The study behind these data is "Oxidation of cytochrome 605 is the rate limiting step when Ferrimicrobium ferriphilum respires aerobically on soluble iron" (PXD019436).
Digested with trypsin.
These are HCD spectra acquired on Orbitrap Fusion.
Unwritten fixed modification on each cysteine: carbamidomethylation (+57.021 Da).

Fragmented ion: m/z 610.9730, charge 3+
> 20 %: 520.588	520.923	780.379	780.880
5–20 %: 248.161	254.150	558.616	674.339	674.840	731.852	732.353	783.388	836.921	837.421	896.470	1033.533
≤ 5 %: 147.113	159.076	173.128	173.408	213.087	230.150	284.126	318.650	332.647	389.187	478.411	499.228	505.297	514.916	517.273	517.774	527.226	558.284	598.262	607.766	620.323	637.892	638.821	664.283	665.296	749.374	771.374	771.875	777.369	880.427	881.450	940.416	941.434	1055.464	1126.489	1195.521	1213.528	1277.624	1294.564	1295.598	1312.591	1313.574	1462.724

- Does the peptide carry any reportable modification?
  No, none to report.

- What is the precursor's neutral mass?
  From (m/z − 1.00728) × 3 we get 1829.897 Da.

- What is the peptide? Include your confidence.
  #1 ASLPDAGWHLYDASVTK (almost certain, 99%)

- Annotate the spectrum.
  147.113 (y1+); 159.076 (b2+); 213.087 (int(PD)); 230.150 (y2-H2O+); 248.161 (y2+); 254.150 (b3-H2O+); 284.126 (int(PDA)); 505.297 (y5+); 517.273 (y9++); 517.774 (y9++ M+1); 520.588 (y14+++); 520.923 (y14+++ M+1); 527.226 (int(PDAGW)); 558.284 (y15+++); 558.616 (y15+++ M+1); 620.323 (y6+); 638.821 (y11++); 664.283 (int(PDAGWH)); 674.339 (y12++); 674.840 (y12++ M+1); 731.852 (y13++); 732.353 (y13++ M+1); 771.374 (y14-H2O++); 771.875 (y14-H2O++ M+1); 780.379 (y14++); 780.880 (y14++ M+1); 783.388 (y7+); 836.921 (y15++); 837.421 (y15++ M+1); 896.470 (y8+); 1033.533 (y9+)